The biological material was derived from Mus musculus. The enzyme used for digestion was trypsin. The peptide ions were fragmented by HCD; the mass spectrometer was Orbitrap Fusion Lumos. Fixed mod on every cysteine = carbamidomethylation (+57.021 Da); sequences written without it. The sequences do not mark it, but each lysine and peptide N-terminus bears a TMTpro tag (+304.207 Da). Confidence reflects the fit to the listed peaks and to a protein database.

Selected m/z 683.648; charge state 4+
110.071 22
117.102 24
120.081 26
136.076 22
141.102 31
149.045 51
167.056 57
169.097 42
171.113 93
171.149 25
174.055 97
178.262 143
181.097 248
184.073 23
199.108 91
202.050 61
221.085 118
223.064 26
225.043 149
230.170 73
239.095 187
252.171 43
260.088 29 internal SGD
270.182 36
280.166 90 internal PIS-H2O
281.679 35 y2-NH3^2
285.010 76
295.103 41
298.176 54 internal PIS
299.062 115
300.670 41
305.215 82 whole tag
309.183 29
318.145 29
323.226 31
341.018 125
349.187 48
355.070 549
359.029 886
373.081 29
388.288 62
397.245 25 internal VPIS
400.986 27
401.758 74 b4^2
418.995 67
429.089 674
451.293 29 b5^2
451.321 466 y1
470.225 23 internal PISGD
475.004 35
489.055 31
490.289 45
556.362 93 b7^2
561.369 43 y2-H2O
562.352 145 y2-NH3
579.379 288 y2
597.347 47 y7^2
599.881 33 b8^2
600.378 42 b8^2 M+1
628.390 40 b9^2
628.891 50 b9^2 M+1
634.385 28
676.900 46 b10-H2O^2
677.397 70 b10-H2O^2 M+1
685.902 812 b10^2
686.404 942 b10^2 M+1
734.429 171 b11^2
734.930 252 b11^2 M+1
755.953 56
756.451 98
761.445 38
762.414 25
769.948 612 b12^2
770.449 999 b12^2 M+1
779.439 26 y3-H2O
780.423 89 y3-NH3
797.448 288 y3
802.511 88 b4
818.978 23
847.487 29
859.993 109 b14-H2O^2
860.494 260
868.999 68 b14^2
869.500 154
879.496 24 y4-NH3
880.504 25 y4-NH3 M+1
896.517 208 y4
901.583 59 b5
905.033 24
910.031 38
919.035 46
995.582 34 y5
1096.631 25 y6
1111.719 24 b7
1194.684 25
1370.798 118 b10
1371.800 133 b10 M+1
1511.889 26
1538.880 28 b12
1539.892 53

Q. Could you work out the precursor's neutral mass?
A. Neutral mass = 4 × (m/z − 1.00728) = 2730.563 Da.

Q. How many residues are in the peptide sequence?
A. Its length is 19 residues.

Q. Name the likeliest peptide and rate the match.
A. LRLDVPISGDPAPTVVW[+31.9898]QK - 90%

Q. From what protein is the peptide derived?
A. Myosin-binding protein C, cardiac-type (Mybpc3, O70468), residues 663 to 681.